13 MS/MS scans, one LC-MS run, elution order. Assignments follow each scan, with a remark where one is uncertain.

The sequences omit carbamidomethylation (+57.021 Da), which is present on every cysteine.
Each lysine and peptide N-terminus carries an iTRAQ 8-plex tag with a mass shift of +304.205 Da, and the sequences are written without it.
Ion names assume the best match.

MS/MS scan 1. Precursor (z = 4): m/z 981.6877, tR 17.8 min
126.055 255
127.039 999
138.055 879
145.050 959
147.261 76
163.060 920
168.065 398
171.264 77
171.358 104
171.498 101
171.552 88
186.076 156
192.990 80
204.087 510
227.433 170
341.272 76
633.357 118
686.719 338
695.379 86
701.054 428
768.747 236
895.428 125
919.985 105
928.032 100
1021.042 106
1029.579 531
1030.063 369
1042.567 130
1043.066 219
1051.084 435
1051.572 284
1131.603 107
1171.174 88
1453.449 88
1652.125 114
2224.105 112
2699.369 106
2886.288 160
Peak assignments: none
What it could be: unassigned

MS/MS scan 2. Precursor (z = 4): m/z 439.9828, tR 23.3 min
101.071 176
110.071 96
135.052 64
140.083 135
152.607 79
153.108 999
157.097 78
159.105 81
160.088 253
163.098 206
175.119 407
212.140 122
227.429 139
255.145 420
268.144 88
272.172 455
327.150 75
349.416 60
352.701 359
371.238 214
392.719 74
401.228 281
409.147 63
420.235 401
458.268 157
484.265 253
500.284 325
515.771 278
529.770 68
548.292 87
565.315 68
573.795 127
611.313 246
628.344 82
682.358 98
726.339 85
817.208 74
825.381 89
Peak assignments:
175.119	y1 +R
272.172	y2 +P
371.238	y3 +V
500.284	y4 +E
628.344	y5 +Q
420.235	b1 +D
548.292	b2 +Q
352.701	b3^2 +R
401.228	b4^2 +P
529.770	b6^2 +PC
255.145	y2-17
611.313	y5-17
682.358	y6-17
392.719	b4-17^2
101.071	imm Q
What it could be:
1. DQRPPCAQEVPR (99%)
Error: +1.6 ppm

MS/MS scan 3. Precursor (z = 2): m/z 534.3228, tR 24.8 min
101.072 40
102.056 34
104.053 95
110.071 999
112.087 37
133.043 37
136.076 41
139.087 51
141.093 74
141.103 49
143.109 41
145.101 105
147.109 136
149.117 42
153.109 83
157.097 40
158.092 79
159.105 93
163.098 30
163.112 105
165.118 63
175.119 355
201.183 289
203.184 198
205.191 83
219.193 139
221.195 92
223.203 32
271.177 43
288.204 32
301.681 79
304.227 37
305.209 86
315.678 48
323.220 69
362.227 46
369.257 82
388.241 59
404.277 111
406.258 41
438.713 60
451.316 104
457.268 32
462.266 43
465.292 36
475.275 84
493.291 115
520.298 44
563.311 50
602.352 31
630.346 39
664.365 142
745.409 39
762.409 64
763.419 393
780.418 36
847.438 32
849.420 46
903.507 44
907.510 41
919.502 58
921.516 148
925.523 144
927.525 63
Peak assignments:
175.119	y1 +R
288.204	y2 +L
462.266	y4 +SS
563.311	y5 +T
664.365	y6 +T
404.277	b1 +V
158.092	y1-17
271.177	y2-17
112.087	imm R-17
What it could be:
1. VTTSSLR (65%)
2. VTTSSIR (15%)
3. anything else (20%)

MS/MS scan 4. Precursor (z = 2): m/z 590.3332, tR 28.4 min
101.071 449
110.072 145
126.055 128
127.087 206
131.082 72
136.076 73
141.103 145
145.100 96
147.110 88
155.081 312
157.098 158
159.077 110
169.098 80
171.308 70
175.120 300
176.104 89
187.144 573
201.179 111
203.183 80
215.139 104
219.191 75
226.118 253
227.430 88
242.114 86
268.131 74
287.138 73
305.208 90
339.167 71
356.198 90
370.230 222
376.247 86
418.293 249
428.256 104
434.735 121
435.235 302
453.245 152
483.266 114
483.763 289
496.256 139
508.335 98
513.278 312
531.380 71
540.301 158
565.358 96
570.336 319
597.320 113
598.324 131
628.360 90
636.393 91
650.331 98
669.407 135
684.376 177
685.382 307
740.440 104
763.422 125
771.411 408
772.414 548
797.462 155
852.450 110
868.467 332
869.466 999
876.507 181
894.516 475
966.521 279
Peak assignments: none
What it could be: not identified

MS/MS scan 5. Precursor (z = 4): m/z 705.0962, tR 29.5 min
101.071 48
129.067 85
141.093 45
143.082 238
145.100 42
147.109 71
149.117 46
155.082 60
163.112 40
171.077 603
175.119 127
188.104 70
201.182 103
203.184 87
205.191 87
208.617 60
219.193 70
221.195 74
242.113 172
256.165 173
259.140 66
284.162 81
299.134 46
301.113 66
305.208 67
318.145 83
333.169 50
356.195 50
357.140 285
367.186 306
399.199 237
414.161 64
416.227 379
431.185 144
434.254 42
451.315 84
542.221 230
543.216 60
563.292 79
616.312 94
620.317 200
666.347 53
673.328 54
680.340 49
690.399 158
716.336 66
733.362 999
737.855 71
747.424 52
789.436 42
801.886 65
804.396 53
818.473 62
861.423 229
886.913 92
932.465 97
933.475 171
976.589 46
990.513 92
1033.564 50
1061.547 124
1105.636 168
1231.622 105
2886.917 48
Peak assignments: none
What it could be: no reliable match

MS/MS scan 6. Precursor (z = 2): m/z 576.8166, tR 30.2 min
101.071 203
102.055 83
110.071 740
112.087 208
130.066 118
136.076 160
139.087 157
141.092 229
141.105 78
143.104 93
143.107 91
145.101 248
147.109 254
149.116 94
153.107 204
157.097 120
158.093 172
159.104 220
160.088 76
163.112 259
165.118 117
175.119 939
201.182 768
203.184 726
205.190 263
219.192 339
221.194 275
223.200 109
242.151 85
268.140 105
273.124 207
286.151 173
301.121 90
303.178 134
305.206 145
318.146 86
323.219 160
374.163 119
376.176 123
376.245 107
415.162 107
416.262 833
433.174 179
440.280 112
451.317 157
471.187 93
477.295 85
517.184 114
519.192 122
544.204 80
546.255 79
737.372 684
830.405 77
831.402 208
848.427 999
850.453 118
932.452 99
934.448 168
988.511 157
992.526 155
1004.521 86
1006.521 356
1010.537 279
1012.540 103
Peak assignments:
175.119	y1 +R
303.178	y2 +Q
416.262	y3 +L
477.295	b2 +TA
737.372	b4 +ME
850.453	b5 +L
158.093	y1-17
286.151	y2-17
101.071	imm Q
102.055	imm E
112.087	imm R-17
What it could be:
1. TAMELQR (50%)
2. anything else (50%)

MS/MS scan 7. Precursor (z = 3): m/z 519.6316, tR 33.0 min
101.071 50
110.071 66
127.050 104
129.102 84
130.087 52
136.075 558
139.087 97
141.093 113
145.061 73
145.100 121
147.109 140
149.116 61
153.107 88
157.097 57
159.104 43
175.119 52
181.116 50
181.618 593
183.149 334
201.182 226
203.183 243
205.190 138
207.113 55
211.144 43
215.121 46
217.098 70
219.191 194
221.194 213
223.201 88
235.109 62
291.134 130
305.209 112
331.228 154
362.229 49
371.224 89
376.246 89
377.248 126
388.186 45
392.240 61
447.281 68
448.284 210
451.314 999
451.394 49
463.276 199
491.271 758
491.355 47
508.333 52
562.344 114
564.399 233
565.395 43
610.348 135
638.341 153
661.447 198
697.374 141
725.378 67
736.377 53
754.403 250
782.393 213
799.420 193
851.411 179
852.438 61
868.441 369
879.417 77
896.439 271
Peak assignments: none
What it could be: none found

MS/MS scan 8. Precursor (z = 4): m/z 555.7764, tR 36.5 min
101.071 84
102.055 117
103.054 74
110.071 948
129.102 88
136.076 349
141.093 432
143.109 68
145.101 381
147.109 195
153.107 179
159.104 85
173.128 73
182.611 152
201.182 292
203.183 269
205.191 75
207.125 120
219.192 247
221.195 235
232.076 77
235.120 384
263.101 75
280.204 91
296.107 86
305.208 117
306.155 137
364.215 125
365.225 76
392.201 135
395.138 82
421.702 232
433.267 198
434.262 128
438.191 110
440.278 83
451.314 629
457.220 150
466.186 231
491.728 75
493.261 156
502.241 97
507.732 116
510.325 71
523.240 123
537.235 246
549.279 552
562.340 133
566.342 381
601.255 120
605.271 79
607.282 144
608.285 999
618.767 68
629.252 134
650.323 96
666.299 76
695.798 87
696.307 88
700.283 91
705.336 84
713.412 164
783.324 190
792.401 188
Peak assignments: none
What it could be: not identified

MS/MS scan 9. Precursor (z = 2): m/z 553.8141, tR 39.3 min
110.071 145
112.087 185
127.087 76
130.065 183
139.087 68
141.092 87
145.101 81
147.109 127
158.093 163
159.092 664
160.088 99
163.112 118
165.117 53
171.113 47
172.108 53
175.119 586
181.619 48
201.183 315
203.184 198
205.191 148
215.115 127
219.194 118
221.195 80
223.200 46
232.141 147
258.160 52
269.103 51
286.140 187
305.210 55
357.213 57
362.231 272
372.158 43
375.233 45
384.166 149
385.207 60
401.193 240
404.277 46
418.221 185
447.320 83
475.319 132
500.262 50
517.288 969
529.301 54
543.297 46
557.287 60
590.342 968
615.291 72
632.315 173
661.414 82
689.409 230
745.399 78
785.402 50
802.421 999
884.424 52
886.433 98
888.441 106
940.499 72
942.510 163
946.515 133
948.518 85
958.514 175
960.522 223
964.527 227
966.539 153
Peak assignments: none
What it could be: unknown

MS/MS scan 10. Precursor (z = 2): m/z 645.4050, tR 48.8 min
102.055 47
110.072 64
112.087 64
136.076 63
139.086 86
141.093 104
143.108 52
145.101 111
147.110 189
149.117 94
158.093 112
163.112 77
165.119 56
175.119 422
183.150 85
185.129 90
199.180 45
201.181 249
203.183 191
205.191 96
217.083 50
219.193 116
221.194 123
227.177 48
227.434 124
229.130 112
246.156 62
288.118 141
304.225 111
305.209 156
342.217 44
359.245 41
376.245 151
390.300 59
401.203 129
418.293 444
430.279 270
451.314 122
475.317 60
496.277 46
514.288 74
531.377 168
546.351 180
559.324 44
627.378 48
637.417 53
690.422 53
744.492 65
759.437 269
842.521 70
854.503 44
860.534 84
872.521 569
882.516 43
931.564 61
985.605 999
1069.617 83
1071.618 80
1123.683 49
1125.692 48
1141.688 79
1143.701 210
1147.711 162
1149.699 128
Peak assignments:
175.119	y1 +R
246.156	y2 +A
359.245	y3 +I
430.279	y4 +A
559.324	y5 +E
759.437	y7 +LS
872.521	y8 +L
418.293	b1 +L
531.377	b2 +L
860.534	b5 +LSE
931.564	b6 +A
158.093	y1-17
229.130	y2-17
342.217	y3-17
854.503	y8-18
842.521	b5-18
390.300	a1
288.118	internal SEA
401.203	internal LSEA
102.055	imm E
112.087	imm R-17
What it could be:
1. LLLSEAIAR (95%)
Error: -5.2 ppm

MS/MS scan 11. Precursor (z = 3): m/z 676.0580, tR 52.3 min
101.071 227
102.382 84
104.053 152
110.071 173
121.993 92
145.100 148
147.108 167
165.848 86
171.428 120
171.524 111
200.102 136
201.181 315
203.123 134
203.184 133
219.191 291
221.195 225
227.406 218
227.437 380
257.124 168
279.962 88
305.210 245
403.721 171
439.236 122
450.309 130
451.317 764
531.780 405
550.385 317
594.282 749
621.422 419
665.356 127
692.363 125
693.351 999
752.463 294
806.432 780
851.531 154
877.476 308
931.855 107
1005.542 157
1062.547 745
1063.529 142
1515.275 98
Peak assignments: none
What it could be: no confident match

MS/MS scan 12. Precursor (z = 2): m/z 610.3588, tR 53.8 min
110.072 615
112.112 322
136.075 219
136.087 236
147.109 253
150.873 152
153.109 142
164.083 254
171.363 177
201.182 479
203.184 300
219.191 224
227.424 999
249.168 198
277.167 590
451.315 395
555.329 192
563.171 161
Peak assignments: none
What it could be: not identified

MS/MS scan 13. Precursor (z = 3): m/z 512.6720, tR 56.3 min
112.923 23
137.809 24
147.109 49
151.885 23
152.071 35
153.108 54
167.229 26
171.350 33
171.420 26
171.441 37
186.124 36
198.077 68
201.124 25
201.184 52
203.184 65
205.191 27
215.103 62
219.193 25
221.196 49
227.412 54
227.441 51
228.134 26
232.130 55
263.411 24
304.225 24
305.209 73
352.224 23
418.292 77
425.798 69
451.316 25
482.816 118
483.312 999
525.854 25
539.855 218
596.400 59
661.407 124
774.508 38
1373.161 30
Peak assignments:
232.130	y2 +NV
418.292	b1 +L
425.798	b2^2 +K
483.312	b3^2 +D
539.855	b4^2 +I
596.400	b5^2 +I
215.103	y2-17
228.134	internal LN
305.209	tag ion
What it could be:
1. LKDIILNV (85%)
2. anything else (15%)
Error: +2.2 ppm

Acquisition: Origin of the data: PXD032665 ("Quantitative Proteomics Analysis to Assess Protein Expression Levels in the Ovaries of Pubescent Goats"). The biological source of the sample is Capra hircus. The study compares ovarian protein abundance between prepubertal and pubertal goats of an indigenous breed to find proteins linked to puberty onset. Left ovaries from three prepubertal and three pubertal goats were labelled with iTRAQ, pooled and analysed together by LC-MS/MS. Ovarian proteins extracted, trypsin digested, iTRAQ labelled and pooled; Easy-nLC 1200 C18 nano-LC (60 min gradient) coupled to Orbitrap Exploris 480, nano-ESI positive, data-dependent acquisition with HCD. Recorded for this sample: strain: Anhui white goat; material: ovary; itraq mix: prepubertal and pubertal ovaries. The protease used was trypsin.